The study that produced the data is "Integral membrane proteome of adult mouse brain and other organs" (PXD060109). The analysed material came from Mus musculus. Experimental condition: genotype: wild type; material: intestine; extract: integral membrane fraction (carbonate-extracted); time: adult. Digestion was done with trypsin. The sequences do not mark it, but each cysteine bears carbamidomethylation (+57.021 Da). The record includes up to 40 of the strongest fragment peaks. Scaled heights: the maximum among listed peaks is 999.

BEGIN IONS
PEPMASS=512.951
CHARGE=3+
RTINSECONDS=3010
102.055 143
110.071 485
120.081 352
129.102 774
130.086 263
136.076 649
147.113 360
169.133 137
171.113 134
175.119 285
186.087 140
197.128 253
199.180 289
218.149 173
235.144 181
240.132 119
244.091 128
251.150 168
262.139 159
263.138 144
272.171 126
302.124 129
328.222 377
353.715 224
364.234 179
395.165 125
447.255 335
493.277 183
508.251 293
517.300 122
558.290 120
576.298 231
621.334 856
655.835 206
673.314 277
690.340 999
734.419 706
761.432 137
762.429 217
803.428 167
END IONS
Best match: LLHEQIINEGKDK
Probability correct: 99%
Other possibilities: -
Modifications: none
Formula: C67H113N19O22
Calculated monoisotopic mass: 1535.8308 Da
Protein match: Transmembrane channel-like protein 5 (Tmc5, Q32NZ6)
Protein's organism: Mus musculus
Labelled peaks:
mz,ion
102.055,imm(E)
110.071,imm(H)
129.102,y1-H2O
130.086,y1-NH3
147.113,y1
199.180,a2
244.091,internal NE
251.150,internal LH
262.139,y2
364.234,b3
395.165,internal HEQ
447.255,y4
493.277,b4
508.251,internal LHEQ
558.290,y5-H2O
576.298,y5
621.334,b5
655.835,y11²⁺
673.314,y6-NH3
690.340,y6
734.419,b6
803.428,y7